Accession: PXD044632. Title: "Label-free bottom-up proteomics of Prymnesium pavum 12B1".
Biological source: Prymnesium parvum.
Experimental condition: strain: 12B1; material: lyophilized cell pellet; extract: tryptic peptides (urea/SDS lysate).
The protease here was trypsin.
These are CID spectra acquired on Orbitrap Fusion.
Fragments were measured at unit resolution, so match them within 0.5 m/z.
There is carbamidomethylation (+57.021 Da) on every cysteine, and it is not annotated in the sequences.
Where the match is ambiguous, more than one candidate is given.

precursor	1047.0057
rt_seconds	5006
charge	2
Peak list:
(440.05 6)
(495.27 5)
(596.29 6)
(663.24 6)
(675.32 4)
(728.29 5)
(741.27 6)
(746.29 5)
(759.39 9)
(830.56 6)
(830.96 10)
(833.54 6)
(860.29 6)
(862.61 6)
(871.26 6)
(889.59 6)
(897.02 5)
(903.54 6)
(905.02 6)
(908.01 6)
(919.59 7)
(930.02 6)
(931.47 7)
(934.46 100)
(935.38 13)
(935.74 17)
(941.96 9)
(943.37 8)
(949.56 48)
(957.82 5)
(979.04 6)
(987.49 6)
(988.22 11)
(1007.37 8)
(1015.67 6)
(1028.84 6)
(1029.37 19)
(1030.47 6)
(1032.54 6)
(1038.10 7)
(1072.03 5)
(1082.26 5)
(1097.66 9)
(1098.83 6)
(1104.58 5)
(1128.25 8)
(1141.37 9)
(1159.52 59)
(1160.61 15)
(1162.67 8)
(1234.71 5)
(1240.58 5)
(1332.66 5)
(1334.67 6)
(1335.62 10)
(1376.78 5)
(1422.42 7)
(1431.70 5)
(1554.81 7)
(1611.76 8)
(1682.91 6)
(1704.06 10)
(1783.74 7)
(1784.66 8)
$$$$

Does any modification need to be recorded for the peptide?
Nope.

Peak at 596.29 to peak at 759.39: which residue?
A gap of 163.10 fits tyrosine (Y), residue mass 163.06.

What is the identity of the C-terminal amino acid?
Arginine, R.

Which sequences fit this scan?
ATHTAGGYTALDPSSPMFIR
Estimated confidence: high

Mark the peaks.
596.29 = b7 | 741.27 = b8-H2O | 759.39 = b8 | 860.29 = b9 | 931.47 = b10 | 934.46 = y8 | 935.38 = y8 13C | 1032.54 = y9-NH3 | 1038.10 = parent-H2O 2+ | 1159.52 = b12 | 1160.61 = b12 13C | 1162.67 = y10 | 1334.67 = y12 | 1554.81 = y14 | 1611.76 = y15 | 1682.91 = y16

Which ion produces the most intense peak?
At m/z 934.46 the ion is y8, which denotes the last 8 residues (PSSPMFIR), charge 1+.

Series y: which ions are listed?
y8, y10, y12, y14, y15 and y16.

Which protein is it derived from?
GS catalytic domain-containing protein (AB1Y20_016737, A0AB34IBY2), residues 178 to 197.

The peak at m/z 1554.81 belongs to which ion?
The peak at m/z 1554.81 comes from y14, that is, the last 14 residues (GYTALDPSSPMFIR), charge 1+.